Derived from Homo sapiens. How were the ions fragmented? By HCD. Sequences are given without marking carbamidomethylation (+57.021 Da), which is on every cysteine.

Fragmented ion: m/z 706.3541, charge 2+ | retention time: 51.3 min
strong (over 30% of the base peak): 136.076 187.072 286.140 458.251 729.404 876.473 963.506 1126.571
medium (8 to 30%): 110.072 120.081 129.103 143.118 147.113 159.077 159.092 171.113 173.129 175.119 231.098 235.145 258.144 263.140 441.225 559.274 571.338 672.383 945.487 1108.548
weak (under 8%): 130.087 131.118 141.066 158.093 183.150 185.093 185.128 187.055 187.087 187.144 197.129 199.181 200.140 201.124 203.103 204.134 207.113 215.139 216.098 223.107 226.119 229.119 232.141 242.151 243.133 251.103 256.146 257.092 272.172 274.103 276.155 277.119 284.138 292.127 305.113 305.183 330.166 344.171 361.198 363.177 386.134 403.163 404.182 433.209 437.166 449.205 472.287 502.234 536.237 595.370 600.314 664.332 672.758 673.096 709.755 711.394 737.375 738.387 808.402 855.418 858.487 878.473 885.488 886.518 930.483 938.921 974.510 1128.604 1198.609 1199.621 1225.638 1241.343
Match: GEVYSFGTLPWR, firm
Chemical formula: C67H94N16O18 | Monoisotopic mass: 1410.6932 Da | Explained intensity: 71% | Order taken from the database: G1-E2
Annotation: 120.081 -> imm. F, 136.076 -> imm. Y, 158.093 -> y1-NH3, 159.077 -> a2, 159.092 -> imm. W, 175.119 -> y1, 187.072 -> b2, 187.144 -> internal TL-CO, 197.129 -> internal TL-H2O, 201.124 -> internal EV-CO, 215.139 -> internal TL, 223.107 -> internal YS-CO, 229.119 -> internal EV, 235.145 -> internal VY-CO, 251.103 -> internal YS, 256.146 -> internal PW-CO, 258.144 -> a3, 263.140 -> internal VY, 284.138 -> internal PW, 286.140 -> b3, 292.127 -> internal SFG, 344.171 -> y2-NH3, 361.198 -> y2, 441.225 -> y3-NH3, 449.205 -> b4, 458.251 -> y3, 536.237 -> b5, 571.338 -> y4, 672.383 -> y5, 711.394 -> y6-H2O, 729.404 -> y6, 876.473 -> y7, 945.487 -> y8-H2O, 963.506 -> y8, 1126.571 -> y9, 1225.638 -> y10